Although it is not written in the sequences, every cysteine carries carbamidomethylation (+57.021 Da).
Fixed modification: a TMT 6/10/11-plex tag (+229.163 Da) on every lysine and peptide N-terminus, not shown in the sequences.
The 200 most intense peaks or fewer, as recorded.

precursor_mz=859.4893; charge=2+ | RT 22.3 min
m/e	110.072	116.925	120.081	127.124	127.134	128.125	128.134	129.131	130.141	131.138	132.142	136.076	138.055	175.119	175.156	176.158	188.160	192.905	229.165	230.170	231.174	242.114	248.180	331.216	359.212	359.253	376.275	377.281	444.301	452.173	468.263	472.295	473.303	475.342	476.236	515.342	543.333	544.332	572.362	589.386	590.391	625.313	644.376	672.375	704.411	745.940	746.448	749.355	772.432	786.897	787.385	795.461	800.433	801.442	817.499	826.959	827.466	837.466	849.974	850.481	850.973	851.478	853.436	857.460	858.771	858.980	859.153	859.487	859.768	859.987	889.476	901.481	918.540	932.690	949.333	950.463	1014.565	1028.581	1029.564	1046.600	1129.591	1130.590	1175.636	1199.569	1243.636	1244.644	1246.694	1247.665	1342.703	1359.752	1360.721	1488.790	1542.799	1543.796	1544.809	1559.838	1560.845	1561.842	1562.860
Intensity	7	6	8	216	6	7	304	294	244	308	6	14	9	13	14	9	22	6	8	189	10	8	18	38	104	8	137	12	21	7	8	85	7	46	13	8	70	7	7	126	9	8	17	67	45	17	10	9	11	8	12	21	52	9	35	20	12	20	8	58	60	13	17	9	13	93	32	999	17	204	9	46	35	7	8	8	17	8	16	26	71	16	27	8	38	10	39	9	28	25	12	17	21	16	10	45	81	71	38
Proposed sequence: ELAEQTLN(deam)NVK
Confidence: confident
PTMs: deamidation on N8
Error: -1.3 ppm
Backbone bonds with an ion: 10 of 10
From protein: ATP-dependent RNA helicase DDX1 (DDX1, Q90WU3)
Location: 297-307
Stretches of unproven order: none
Assignments: y1 (376.275); y2 (475.342); y3 (589.386); y4 (704.411); y5 (817.499); y6 (918.540); y7 (1046.600); y8 (1175.636); b1 (359.212); b2 (472.295); b3 (543.333); b4 (672.375); b5 (800.433); b6 (901.481); b7 (1014.565); b8 (1129.591); b9 (1243.636); b10 (1342.703); y1-NH3 (359.253); y3-NH3 (572.362); a1 (331.216); a2 (444.301); a3 (515.342); a4 (644.376); precursor-H2O²⁺ (850.481); precursor²⁺ (859.487); intact tag (230.170); tag reporter (127.124); tag reporter (127.134); tag reporter (128.125); tag reporter (128.134); tag reporter (129.131); tag reporter (130.141); tag reporter (131.138); tag reporter M+1 (132.142); intact tag M+1 (231.174); y1 M+1 (377.281); b2 M+1 (473.303); b3 M+1 (544.332); y3 M+1 (590.391); b5 M+1 (801.442); precursor²⁺ M+1 (859.987); b8 M+1 (1130.590); b9 M+1 (1244.644)

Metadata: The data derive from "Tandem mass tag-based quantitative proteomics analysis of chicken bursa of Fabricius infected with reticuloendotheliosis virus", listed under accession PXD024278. The sample originates from Gallus gallus. Digested with trypsin. Fragmentation: HCD; instrument: Q Exactive Plus.